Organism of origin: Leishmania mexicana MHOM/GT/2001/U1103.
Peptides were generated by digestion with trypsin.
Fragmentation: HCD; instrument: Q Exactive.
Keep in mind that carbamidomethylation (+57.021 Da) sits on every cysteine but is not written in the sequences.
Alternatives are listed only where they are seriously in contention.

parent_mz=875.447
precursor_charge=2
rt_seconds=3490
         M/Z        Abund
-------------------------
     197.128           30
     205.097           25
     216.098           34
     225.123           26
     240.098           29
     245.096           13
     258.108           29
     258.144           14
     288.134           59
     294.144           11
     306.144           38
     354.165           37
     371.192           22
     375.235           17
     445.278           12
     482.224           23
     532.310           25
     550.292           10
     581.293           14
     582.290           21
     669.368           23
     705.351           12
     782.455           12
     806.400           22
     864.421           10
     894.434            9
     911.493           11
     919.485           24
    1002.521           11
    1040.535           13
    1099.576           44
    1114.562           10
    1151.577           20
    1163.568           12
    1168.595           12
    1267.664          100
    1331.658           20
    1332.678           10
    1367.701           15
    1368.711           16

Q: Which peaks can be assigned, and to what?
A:
mz,ion
375.24,y3 +VTR
705.35,y6 +NTD
806.40,y7 +T
919.49,y8 +L
1163.57,y10 +PM[Oxidation]
582.29,y10(2+)
1331.66,y12 +PA
205.10,b2 +GF
306.14,b3 +T
1002.52,y9-CH4SO
1099.58,y10-CH4SO
550.29,y10-CH4SO(2+)
1267.66,y12-CH4SO
288.13,b3-H2O

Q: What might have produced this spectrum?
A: GFTLPAPM[Oxidation]LTNTDVTR
Match probability: 0.99

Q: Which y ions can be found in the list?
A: y3, y6, y7, y8, y10 and y12.

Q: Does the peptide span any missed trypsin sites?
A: No.

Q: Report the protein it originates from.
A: Ribosomal protein L1a (LMXM_08_29_1090, E9ALW4), residues 335 to 350; number of other genes with the same peptide: 1.

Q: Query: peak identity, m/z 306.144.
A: The peak at m/z 306.144 is the ion b3, which here means the first 3 residues (GFT), charge 1+.